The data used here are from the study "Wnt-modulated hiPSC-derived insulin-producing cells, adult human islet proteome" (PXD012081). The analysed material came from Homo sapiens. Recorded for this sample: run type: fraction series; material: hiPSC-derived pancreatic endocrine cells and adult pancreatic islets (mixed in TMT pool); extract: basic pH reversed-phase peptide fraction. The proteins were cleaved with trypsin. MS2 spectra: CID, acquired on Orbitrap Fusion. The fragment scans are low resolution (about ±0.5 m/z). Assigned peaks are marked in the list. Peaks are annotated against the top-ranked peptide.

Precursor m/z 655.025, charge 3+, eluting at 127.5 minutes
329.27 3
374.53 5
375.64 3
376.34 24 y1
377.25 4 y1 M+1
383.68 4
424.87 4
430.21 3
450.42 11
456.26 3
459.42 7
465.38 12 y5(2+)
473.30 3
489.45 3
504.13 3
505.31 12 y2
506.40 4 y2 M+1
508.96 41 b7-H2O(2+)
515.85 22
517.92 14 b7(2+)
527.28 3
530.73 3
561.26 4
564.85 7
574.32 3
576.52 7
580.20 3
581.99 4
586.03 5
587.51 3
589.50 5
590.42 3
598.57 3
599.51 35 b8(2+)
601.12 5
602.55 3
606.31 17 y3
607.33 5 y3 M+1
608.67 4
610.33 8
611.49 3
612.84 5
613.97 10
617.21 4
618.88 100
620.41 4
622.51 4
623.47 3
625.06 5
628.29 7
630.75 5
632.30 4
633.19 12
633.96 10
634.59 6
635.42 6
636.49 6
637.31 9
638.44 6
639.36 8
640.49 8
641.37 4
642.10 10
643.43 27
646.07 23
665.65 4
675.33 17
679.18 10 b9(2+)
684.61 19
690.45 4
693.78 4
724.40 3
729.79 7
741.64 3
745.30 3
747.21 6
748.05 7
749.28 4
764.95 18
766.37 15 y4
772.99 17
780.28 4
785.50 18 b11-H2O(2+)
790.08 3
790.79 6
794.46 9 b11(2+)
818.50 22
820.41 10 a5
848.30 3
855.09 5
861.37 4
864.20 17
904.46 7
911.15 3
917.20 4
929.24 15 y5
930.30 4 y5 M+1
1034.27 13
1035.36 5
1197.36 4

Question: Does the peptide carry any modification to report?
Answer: Affirmative: a TMT 6/10/11-plex tag on the N-terminus, carbamidomethylation on C9 and a TMT 6/10/11-plex tag on K12.

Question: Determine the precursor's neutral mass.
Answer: Take the m/z, subtract 1.00728, multiply what remains by 3, and you get 1962.053 Da.

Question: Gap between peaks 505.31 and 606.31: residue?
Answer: The two peaks differ by 101.00; this matches threonine (T), residue mass 101.05.

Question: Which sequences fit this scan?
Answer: [+229.1629]-LQYLTSVYC[+57.0215]TEK[+229.1629] - very high

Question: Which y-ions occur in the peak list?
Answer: y1, y2, y3, y4 and y5.

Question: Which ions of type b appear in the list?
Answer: b7, b8, b9 and b11.